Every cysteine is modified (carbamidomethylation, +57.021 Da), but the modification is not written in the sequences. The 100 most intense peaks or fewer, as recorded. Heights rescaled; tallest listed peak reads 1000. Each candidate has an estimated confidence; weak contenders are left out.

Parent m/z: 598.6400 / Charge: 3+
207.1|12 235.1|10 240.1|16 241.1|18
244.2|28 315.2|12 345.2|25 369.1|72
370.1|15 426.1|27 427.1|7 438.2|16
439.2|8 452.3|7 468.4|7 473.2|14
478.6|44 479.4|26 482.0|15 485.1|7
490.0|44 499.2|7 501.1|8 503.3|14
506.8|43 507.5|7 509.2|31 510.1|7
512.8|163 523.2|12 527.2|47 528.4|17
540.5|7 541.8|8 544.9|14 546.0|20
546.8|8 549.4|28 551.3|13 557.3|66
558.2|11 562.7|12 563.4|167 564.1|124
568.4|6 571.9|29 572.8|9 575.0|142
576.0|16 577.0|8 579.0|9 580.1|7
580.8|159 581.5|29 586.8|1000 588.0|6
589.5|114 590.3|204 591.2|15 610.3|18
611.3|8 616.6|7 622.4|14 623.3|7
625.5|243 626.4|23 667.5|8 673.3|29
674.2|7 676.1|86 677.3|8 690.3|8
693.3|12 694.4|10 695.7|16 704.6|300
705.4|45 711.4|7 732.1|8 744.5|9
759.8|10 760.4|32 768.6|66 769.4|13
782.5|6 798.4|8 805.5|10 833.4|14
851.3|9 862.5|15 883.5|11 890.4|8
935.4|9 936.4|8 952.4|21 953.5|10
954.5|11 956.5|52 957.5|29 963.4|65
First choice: EEQGTTGIGEGIAIPHGK [confident, 99%]
Formula: C76H124N22O28 | Calculated monoisotopic mass: 1792.8955 Da | Share of listed intensity explained: 51% | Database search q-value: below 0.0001 | Precursor neutral mass: 1792.898 Da
Assignments:
m/z 490.0: y10++
m/z 575.0: y12++ +GI
m/z 625.5: y13++ +T
m/z 676.1: y14++ +T
m/z 704.6: y15++ +G
m/z 768.6: y16++ +Q
m/z 512.8: y16+++
m/z 586.8: b12++
m/z 369.1: b3-H2O
m/z 426.1: b4-H2O
m/z 527.2: b5-H2O
m/z 370.1: b3-H2O M+1
m/z 427.1: b4-H2O M+1

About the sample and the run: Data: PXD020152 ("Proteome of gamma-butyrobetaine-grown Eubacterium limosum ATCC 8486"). Origin (species): Eubacterium limosum. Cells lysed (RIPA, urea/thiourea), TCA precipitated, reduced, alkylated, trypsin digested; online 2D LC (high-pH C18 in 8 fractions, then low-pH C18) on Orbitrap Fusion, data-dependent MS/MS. Experimental condition: strain: ATCC 8486; genome: CP019962.1; material: cells; treatment: gamma-butyrobetaine as growth substrate; dose: 50 mM; medium: defined anaerobic low salt medium. The protease used was trypsin. The measurements were made on Orbitrap Fusion. Fragments were measured at unit resolution, so match them within 0.5 m/z.